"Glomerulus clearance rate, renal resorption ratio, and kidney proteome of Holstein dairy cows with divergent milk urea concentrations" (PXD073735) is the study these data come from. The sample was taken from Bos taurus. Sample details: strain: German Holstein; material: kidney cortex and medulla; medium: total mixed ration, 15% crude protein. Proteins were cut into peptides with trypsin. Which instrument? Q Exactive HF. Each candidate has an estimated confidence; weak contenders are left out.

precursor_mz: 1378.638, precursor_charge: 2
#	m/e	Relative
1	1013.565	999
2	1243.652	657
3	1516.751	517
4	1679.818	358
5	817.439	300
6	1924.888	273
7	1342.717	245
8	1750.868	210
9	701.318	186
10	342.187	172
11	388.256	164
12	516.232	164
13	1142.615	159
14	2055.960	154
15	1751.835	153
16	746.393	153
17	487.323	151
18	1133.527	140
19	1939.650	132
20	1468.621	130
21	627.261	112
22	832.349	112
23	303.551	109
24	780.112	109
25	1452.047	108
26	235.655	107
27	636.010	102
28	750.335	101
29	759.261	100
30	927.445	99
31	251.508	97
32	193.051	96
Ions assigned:
388.256 → y4
487.323 → y5
516.232 → PLMC[Propionamide] internal
701.318 → b6
746.393 → y8
817.439 → y9
832.349 → b7
1013.565 → y11
1133.527 → y21++
1142.615 → y12
1243.652 → y13
1342.717 → y14
1516.751 → y15
1679.818 → y16
1750.868 → y17
1924.888 → y18
2055.960 → y19
Proposed peptide: MTEEPLMC[Propionamide]AYC[Propionamide]VTEPVAGSDVAGIK [confident, 99%]
Modifications: propionamide on C8 and propionamide on C11 | Elemental formula: C117H190N28O40S4 | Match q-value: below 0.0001 | Source protein: Medium-chain specific acyl-CoA dehydrogenase, mitochondrial (ACADM, Q3SZB4) | Taxon: Bos taurus | Precursor neutral mass: 2755.261 Da | Stretches of unproven order: M1-E4, P5-L6, P15-V16, G18-D20, A22-K25